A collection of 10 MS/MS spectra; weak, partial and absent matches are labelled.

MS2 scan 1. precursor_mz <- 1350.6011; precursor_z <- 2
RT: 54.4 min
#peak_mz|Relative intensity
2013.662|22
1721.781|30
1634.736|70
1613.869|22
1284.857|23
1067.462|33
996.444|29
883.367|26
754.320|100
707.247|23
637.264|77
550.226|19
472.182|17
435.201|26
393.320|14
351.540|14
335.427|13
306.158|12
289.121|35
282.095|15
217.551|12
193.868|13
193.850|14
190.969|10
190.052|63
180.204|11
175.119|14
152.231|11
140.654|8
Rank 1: [Acetyl]-M[Oxidation]VSNFDLNSPLNNEALEGFDEMR - 99%
Modified residues: acetylation on the N-terminus and oxidation on M1 | Formula: C114H174N30O42S2 | Intensity explained: 71% | Protein: FYVE and coiled-coil domain-containing protein 1 (FYCO1, Q9BQS8)
Peak identities:
754.320,y6+
637.264,b5+
1634.736,y14+
190.052,b1+
289.121,b2+
1067.462,y9+
1721.781,y15+
996.444,y8+
435.201,y3+
883.367,y7+
550.226,y4+
472.182,b4-H2O+
175.119,y1+
306.158,y2+

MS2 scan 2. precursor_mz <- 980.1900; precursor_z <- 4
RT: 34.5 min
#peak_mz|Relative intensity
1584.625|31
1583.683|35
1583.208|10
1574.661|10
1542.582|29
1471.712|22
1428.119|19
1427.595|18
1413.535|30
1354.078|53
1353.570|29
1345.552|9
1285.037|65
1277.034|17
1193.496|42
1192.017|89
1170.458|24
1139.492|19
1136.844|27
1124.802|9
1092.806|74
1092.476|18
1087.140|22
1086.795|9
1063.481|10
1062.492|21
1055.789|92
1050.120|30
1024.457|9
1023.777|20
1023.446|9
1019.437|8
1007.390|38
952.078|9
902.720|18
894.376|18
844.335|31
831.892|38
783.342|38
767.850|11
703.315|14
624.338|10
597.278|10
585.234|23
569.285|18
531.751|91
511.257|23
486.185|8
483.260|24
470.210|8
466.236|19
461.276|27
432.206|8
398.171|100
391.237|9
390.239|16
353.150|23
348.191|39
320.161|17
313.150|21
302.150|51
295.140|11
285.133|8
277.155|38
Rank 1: YAYLLQPSQ[Deamidated]FHGEPC[Carbamidomethyl]NFSDKEVEDC[Carbamidomethyl]VTNRPC[Carbamidomethyl]R - 60%; or YAYLLQ[Deamidated]PSQFHGEPC[Carbamidomethyl]NFSDKEVEDC[Carbamidomethyl]VTNRPC[Carbamidomethyl]R - 15%; or YAYLLQPSQFHGEPC[Carbamidomethyl]NFSDKEVEDC[Carbamidomethyl]VTNRPC[Carbamidomethyl]R with an M+1 precursor - 10%
Peak identities (top candidate):
398.171,b3+
531.751,y8++
1192.017,y19++
1285.037,y21++
1354.078,y22++ M+1
348.191,int(AYL)
831.892,y13++
1583.683,y26++
1353.570,y22++
461.276,int(AYLL)
483.260,a4+
511.257,b4+
313.150,int(QPS)
1062.492,y8+
1023.777,y25+++
902.720,y22+++
390.239,int(YLL)
703.315,y11++
767.850,y12++
295.140,int(QPS-H2O)
1063.481,y17++
1574.661,y26-H2O++
624.338,b5+
432.206,y3+

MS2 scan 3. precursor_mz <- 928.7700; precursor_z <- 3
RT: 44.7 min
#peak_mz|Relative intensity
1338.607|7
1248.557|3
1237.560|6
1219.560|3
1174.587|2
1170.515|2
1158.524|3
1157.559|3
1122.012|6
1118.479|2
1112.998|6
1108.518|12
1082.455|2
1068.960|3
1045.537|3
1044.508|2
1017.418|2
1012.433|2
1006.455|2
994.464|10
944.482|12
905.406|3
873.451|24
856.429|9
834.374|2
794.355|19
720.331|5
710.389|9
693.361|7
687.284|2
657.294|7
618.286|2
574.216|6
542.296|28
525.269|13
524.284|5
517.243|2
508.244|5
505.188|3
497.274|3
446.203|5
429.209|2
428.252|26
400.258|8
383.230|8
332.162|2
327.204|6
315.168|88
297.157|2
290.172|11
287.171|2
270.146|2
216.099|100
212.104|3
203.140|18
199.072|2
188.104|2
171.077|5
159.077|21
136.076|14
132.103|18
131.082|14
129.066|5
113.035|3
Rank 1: TNVINPAYATESGQTENSLHM[Oxidation]GYSAL - 99%
Modified residues: oxidation on M21 | Formula: C118H182N32O44S | Intensity explained: 87% | Protein: Krev interaction trapped protein 1 (KRIT1, O00522)
Peak identities:
216.099,b2+
315.168,b3+
542.296,b5+
428.252,b4+
873.451,b8+
159.077,int(SA)
794.355,y7+
132.103,y1+
203.140,y2+
136.076,immonium Y
131.082,int(SA-CO)
525.269,b5-NH3+
1108.518,y10+
944.482,b9+
290.172,y3+
994.464,y9+
856.429,b8-NH3+
710.389,b7+
400.258,a4+
693.361,b7-NH3+
657.294,y6+
1338.607,y12+
327.204,int(NVI)
1122.012,y21++
1237.560,y11+
1112.998,y21-H2O++
446.203,int(NPAY)
524.284,b5-H2O+
1045.537,b10+
505.188,int(HM[Oxidation]GY)
1157.559,b11-NH3+
212.104,int(NP)
297.157,b3-H2O+
1174.587,b11+
332.162,int(PAY)
1170.515,y22-NH3++
287.171,a3+
199.072,b2-NH3+
188.104,a2+

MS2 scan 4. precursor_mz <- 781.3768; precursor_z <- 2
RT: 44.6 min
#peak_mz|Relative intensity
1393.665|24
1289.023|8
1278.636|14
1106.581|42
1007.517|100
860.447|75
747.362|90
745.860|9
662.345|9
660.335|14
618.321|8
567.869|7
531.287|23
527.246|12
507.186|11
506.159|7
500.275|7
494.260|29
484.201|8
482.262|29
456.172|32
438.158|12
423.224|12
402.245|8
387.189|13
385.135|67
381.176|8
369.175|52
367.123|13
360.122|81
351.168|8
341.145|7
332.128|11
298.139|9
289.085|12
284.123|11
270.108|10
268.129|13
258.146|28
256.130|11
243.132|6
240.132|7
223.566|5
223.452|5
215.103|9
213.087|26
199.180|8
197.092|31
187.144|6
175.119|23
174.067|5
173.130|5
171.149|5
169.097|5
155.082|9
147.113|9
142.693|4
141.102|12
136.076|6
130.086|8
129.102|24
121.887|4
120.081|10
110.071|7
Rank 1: APDGDVFLSEEQVR - 99%
Modified residues: none | Formula: C67H104N18O25 | Intensity explained: 54% | Protein: NAD-dependent protein lipoamidase sirtuin-4, mitochondrial (SIRT4, Q9Y6E7)
Peak identities:
1007.517,y8+
747.362,y6+
860.447,y7+
385.135,int(PDGD)
1106.581,y9+
456.172,b5+
213.087,int(PD)
1393.665,y12+
531.287,y4+
175.119,y1+
1278.636,y11+
660.335,y5+
141.102,a2+
438.158,b5-H2O+
256.130,a3+
284.123,b3+
120.081,immonium F
270.108,int(PDG)
745.860,y13++
215.103,int(DV)
484.201,int(PDGDV)
402.245,y3+
341.145,b4+
169.097,b2+

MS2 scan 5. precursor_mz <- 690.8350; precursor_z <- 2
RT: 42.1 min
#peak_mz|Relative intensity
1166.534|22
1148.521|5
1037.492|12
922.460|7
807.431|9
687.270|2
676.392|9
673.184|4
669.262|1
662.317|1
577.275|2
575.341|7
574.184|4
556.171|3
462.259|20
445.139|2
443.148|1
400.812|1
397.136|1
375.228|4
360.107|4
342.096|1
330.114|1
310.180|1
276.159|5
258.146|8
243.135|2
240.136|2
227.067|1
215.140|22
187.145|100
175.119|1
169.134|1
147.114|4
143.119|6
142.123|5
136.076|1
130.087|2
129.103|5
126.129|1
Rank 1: TLEDDMTISVEK - 99%
Modified residues: none | Formula: C57H97N13O24S | Intensity explained: 86% | Protein: Squalene synthase (FDFT1, P37268)
Peak identities:
187.145,a2+
1166.534,y10+
215.140,b2+
462.259,y4+
1037.492,y9+
807.431,y7+
676.392,y6+
258.146,y2-H2O+
922.460,y8+
575.341,y5+
129.103,y1-H2O+
1148.521,y10-H2O+
276.159,y2+
147.114,y1+
360.107,int(EDD)
375.228,y3+
130.087,y1-NH3+
687.270,b6-H2O+
243.135,int(LE)
342.096,int(EDD-H2O)

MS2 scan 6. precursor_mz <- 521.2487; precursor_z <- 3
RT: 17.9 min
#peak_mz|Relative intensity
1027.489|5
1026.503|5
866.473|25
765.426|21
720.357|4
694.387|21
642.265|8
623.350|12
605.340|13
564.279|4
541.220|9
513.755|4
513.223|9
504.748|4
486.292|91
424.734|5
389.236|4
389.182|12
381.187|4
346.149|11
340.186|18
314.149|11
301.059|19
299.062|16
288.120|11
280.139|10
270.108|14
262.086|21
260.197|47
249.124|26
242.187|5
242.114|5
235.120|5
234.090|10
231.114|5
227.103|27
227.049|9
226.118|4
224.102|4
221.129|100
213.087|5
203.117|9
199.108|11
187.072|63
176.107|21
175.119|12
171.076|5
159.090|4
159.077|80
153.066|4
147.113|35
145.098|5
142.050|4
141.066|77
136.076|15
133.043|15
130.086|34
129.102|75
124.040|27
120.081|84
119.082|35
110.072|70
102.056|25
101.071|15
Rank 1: GETFTC[Carbamidomethyl]TAAHPELK - 99%
Modified residues: carbamidomethylation on C6 | Formula: C67H104N18O23S | Intensity explained: 74%
Peak identities:
221.129,int(TF-CO)
486.292,y4+
120.081,immonium F
159.077,a2+
129.102,y1-H2O+
110.072,immonium H
187.072,b2+
260.197,y2+
147.113,y1+
130.086,y1-NH3+
227.103,int(PE)
249.124,int(TF)
866.473,y8+
102.056,immonium E
765.426,y7+
694.387,y6+
262.086,int(TC[Carbamidomethyl])
340.186,int(PEL)
133.043,immonium C(cam)
270.108,b3-H2O+
605.340,y5-H2O+
623.350,y5+
288.120,b3+
199.108,int(PE-CO)
234.090,int(TC[Carbamidomethyl]-CO)
280.139,int(AAH)
235.120,int(HP)
424.734,y8-H2O++
242.187,y2-H2O+
1026.503,y9+
231.114,int(TF-H2O)
389.236,y3+
564.279,y10++
381.187,int(TAAH)
513.755,y9++
504.748,y9-H2O++

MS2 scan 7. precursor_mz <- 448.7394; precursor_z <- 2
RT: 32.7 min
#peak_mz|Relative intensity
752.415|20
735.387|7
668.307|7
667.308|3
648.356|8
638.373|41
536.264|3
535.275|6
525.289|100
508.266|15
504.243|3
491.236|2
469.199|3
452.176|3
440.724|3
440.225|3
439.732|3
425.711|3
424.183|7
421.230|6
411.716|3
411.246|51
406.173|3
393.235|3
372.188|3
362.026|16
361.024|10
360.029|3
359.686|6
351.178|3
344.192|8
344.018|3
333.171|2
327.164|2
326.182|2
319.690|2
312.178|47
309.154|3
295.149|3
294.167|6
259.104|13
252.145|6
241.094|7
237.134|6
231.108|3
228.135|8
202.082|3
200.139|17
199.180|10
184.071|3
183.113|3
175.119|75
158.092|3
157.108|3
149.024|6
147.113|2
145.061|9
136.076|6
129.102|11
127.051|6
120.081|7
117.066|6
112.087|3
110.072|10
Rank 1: GSNLNVHR - 99%
Modified residues: none | Formula: C36H61N15O12 | Intensity explained: 76% | Protein: Zinc finger protein 317 (ZNF317, Q96PQ6)
Peak identities:
525.289,y4+
175.119,y1+
411.246,y3+
312.178,y2+
638.373,y5+
752.415,y6+
200.139,int(NL-CO)
508.266,y4-NH3+
259.104,b3+
110.072,immonium H
145.061,b2+
228.135,int(NL)
344.192,a4+
241.094,b3-H2O+
735.387,y6-NH3+
294.167,y2-H2O+
127.051,b2-H2O+
117.066,a2+
237.134,int(VH)
295.149,y2-NH3+
158.092,y1-NH3+
112.087,immonium R-NH3
440.225,parent-NH3++
393.235,y3-H2O+
469.199,b5-NH3+
411.716,y7-NH3++
351.178,int(NVH)
184.071,int(SN-H2O)
202.082,int(SN)
231.108,a3+
157.108,y1-H2O+
372.188,b4+
439.732,parent-H2O++
319.690,y5++

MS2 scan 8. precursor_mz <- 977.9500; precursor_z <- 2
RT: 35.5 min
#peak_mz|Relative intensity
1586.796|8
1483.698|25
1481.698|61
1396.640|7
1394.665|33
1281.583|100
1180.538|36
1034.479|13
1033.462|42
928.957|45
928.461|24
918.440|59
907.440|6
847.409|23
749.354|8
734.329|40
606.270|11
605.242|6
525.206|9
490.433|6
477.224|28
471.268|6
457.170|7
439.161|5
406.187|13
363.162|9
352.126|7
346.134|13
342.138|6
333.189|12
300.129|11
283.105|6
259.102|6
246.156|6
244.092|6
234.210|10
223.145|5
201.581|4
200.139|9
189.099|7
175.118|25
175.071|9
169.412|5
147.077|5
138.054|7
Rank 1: SSNGQSITFDAIQEAC[Carbamidomethyl]AR - 99%
Modified residues: carbamidomethylation on C16 | Formula: C79H127N25O31S | Intensity explained: 67%
Peak identities:
1281.583,y11+
1481.698,y13+
918.440,y8+
1033.462,y9+
734.329,y6+
1180.538,y10+
1394.665,y12+
477.224,y4+
175.118,y1+
847.409,y7+
406.187,y3+
346.134,b4+
606.270,y5+
300.129,int(NGQ)
175.071,b2+
457.170,b5-NH3+
259.102,int(SNG)
246.156,y2+
147.077,a2+

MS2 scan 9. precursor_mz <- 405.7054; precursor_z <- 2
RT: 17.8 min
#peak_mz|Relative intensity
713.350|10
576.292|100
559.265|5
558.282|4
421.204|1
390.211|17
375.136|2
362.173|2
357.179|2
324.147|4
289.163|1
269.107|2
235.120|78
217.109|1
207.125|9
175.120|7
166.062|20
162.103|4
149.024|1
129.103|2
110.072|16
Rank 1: PHWTNR - 99%
Modified residues: none | Formula: C36H51N13O9 | Intensity explained: 89% | Protein: Krev interaction trapped protein 1 (KRIT1, O00522)
Peak identities:
576.292,y4+
235.120,b2+
390.211,y3+
110.072,immonium H
713.350,y5+
207.125,a2+
175.120,y1+
559.265,y4-NH3+
324.147,int(HW)
558.282,y4-H2O+
357.179,y5++
421.204,b3+
217.109,b2-H2O+
289.163,y2+

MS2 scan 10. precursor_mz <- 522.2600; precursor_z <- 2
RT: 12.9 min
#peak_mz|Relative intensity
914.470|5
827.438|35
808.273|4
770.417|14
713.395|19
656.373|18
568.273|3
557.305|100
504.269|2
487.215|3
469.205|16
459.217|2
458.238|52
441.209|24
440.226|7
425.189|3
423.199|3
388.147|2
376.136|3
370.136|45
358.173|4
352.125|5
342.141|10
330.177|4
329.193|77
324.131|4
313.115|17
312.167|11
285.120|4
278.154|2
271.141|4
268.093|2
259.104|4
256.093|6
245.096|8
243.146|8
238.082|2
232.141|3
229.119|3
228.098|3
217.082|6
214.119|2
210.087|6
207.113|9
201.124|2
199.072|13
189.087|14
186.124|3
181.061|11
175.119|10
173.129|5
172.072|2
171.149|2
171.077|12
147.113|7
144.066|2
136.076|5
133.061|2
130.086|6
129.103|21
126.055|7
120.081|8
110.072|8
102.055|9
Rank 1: ESGGGVVQ[Deamidated]PGR - 99%
Modified residues: deamidation on Q8 | Formula: C42H70N14O17 | Intensity explained: 74%
Peak identities:
557.305,y5+
329.193,y3+
458.238,y4+
370.136,b5-H2O+
827.438,y9+
441.209,y4-NH3+
713.395,y7+
656.373,y6+
313.115,b4-H2O+
469.205,b6-H2O+
770.417,y8+
189.087,a2+
199.072,b2-H2O+
312.167,y3-NH3+
175.119,y1+
102.055,a1+
440.226,y4-H2O+
256.093,b3-H2O+
217.082,b2+
914.470,y10+
259.104,int(SGGG)
271.141,int(GGGV)
229.119,int(VQ[Deamidated])
232.141,y2+
568.273,b7-H2O+
487.215,b6+
388.147,b5+
214.119,int(GGV)
201.124,int(VQ[Deamidated]-CO)
172.072,int(GGG)
459.217,a6+

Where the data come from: Organism of origin: Homo sapiens. Method used for fragmentation: HCD.